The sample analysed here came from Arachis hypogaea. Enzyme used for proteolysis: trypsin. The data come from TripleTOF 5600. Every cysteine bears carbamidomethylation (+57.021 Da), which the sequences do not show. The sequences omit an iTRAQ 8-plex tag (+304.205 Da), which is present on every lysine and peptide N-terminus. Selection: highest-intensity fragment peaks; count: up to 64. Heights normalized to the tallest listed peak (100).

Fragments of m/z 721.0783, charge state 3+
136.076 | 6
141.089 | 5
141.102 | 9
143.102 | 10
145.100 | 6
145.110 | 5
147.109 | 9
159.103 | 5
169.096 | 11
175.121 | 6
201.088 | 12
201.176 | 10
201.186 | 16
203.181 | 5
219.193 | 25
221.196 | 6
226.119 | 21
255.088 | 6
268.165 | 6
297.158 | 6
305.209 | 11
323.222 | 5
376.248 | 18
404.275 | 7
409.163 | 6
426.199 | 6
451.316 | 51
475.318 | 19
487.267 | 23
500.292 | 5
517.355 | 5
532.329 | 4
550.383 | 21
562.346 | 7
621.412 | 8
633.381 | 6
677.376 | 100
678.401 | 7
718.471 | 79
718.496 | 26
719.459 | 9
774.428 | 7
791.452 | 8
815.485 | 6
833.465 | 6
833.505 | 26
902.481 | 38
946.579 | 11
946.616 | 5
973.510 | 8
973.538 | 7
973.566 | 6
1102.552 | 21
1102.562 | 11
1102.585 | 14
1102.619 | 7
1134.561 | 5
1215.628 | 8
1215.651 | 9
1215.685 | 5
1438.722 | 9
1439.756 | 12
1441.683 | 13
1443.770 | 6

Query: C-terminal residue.
Lysine (K).

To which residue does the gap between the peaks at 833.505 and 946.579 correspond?
A gap of 113.074 fits leucine or isoleucine (L/I), residue mass 113.084.

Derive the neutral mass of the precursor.
A neutral mass of 2160.213 Da follows from (m/z − 1.00728) × 3.

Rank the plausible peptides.
AVSDPQAELIDPAVK
Certainty: confident, 99%

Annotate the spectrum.
677.376 b4, 718.471 y4, 451.316 y1, 902.481 b6, 833.505 y5, 226.119 internal PQ, 550.383 y2, 475.318 b2, 376.248 b1, 201.088 internal AE, 1102.562 b8, 169.096 internal PA, 305.209 intact tag, 946.579 y6, 141.102 internal PA-CO, 1215.651 b9, 791.452 y12-H2O++, 621.412 y3, 562.346 b3, 973.538 b7, 774.428 b5, 426.199 internal PQAE, 815.485 y5-H2O, 1443.770 b11, 268.165 internal PAV

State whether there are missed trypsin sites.
It has none.

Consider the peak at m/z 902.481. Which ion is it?
The peak at m/z 902.481 is b6: the first 6 residues (AVSDPQ), charge 1+.

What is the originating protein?
NAD-dependent epimerase/dehydratase domain-containing protein (Ahy_A03g016165, A0A445E2F1), residues 98 to 112.

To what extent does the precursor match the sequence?
The theoretical value, m/z 721.0823, yields a relative error of -5.6 ppm.